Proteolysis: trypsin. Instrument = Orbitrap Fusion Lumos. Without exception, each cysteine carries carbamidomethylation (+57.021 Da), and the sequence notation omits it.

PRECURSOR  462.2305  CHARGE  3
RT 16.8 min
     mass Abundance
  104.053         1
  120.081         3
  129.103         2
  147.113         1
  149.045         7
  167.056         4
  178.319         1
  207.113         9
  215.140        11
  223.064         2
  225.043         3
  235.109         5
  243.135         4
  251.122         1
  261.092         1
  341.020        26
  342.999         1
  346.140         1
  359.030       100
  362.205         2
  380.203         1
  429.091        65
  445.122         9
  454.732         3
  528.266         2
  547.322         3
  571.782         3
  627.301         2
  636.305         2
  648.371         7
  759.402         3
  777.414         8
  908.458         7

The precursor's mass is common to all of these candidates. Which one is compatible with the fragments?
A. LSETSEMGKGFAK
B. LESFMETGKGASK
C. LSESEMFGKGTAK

Option B: LESFMETGKGASK. Count of matched b and y ions: 3 for A, 11 for B and 3 for C.

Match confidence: firm
Peak labels: Imm-M 104.053, Imm-F 120.081, y(1)-H2O 129.103, y(1) 147.113, a(2) 215.140, b(2) 243.135, y(4) 362.205, y(8)-H2O++ 380.203, y(9)++ 454.732, y(10)++ 528.266, y(6) 547.322, y(11)++ 571.782, y(12)-H2O++ 627.301, y(12)++ 636.305, y(7) 648.371, y(8)-H2O 759.402, y(8) 777.414, y(9) 908.458